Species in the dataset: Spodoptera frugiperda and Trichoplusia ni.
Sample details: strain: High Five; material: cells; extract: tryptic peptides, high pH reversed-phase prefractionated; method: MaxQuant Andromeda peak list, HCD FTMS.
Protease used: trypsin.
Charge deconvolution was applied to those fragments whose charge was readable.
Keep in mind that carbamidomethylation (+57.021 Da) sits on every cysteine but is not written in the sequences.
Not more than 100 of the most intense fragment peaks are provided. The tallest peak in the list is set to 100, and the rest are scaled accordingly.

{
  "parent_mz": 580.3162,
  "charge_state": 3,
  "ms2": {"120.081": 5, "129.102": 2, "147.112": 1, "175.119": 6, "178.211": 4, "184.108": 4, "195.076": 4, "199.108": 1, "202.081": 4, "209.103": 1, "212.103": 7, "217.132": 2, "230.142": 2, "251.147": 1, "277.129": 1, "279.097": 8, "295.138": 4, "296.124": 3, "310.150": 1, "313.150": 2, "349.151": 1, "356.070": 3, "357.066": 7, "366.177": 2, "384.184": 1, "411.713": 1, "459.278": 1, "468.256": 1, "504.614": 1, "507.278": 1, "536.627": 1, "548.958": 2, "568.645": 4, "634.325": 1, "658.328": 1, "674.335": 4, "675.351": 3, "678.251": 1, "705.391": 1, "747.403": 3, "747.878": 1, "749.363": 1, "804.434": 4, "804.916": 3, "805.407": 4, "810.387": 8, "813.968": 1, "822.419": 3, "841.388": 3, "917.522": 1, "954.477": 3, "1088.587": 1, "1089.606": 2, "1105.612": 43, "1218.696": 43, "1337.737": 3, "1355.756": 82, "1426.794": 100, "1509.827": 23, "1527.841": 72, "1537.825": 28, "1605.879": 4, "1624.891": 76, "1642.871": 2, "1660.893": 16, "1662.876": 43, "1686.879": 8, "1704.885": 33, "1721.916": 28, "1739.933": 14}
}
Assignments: 1426.794 is y13, 1355.756 is y12, 1624.891 is y15, 1527.841 is y14, 1218.696 is y11, 1105.612 is y10, 1509.827 is y14-H2O, 212.103 is b2, 175.119 is y1, 120.081 is Imm-F, 184.108 is a2, 195.076 is b2-NH3, 674.335 is b7-NH3, 804.434 is b8, 295.138 is b3-H2O, 822.419 is y7, 1337.737 is y12-H2O, 675.351 is y6, 296.124 is b3-NH3, 366.177 is b4-H2O, 230.142 is y4 2+, 313.150 is b3, 1088.587 is y10-NH3, 199.108 is int. PT, 384.184 is b4, 310.150 is int. TAH, 634.325 is b6, 705.391 is y13-NH3 2+, 411.713 is y7 2+, 209.103 is int. AH, 658.328 is y6-NH3, 459.278 is y4, 468.256 is y8 2+, 917.522 is b9
Possible identities:
#1 NPTAHLGLIFSEAGRR - 99%
Modified residues: none; Molecular formula: C76H123N25O22; Theoretical neutral mass: 1737.9275 Da; Precursor error: -0.4 ppm; Explained intensity: 67%; Cleavages seen: 11 of 15; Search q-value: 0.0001; Observed mass: 1737.927 Da; Stretches of unproven order: G7-L8, S11-E12, A13-R15